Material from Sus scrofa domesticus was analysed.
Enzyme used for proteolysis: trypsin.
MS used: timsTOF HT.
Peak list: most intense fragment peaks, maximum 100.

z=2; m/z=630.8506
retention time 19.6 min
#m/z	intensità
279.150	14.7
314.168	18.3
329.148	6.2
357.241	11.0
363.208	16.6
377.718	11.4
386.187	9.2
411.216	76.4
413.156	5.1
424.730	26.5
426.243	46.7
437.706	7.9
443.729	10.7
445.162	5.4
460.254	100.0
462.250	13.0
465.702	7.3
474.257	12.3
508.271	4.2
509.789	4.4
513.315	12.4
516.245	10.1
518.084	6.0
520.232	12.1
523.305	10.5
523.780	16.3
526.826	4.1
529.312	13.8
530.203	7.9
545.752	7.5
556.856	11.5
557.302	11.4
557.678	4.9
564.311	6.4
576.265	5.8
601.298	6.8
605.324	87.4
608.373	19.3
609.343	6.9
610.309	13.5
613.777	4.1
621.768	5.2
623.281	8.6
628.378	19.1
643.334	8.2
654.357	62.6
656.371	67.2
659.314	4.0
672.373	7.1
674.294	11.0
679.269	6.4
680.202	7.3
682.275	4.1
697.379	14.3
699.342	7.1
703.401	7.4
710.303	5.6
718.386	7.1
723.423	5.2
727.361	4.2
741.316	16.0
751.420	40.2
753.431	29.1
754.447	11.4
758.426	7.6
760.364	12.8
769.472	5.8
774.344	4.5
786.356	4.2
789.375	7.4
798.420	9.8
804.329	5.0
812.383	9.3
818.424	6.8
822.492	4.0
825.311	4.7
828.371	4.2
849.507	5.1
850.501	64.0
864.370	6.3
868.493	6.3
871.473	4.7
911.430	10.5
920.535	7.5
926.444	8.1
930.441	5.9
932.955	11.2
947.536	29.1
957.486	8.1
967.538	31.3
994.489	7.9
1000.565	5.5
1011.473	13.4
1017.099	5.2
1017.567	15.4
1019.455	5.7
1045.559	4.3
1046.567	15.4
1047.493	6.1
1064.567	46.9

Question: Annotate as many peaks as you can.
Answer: y3 = 314.17, y4 = 411.22, y5 = 508.27, y6 = 605.32, y11 = 1064.57, b7 = 656.37, b8 = 753.43, b10 = 947.54, y11-H2O = 1046.57, a7 = 628.38, internal-PPPPA = 460.25, internal-PPPPAP = 557.30

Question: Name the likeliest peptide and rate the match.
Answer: PVPPPPAPPPPPT
Certainty: confident

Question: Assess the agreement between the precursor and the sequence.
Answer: theoretical_mz=630.8530; error=-3.8 ppm.

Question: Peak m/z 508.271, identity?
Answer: m/z 508.271 is identified as y5, representing the last 5 residues (PPPPT), charge 1+.

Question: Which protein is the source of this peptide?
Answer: WAS/WASL interacting protein family member 1 (WIPF1, A0A8D0MKJ5), residues 2 to 14 (other genes whose proteins hold it: 4).